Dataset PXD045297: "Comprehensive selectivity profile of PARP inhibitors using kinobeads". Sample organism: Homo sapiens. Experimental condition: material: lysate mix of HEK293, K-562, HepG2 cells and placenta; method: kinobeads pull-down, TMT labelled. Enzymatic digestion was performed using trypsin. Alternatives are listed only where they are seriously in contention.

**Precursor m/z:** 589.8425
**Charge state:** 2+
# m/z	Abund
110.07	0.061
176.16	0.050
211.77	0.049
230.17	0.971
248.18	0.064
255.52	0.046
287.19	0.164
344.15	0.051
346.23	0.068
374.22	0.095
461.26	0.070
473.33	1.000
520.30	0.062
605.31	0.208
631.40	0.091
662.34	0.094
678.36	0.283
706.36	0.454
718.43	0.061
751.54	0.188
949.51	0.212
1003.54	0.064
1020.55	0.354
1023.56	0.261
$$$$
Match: [TMT6plex]-GSSSGTPK[TMT6plex]
Assignment confidence: very high, 99%
PTMs: a TMT 6/10/11-plex tag on the N-terminus and a TMT 6/10/11-plex tag on K8
Monoisotopic mass: 1177.6708 Da
Backbone bonds with an ion: 6 of 7
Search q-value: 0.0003
Protein: Mitogen-activated protein kinase kinase kinase 11 (MAP3K11, Q16584)
Protein positions: 632-639
Species: Homo sapiens
Observed mass: 1177.670 Da
Residues the ladder does not order: P7-K8
Peak identities:
* 473.33 = y2 +PK[TMT6plex]
* 631.40 = y4 +GT
* 718.43 = y5 +S
* 287.19 = b1 +[TMT6plex]-G
* 374.22 = b2 +S
* 461.26 = b3 +S
* 605.31 = b5 +SG
* 706.36 = b6 +T
* 346.23 = a2
* 678.36 = a6
* 230.17 = whole tag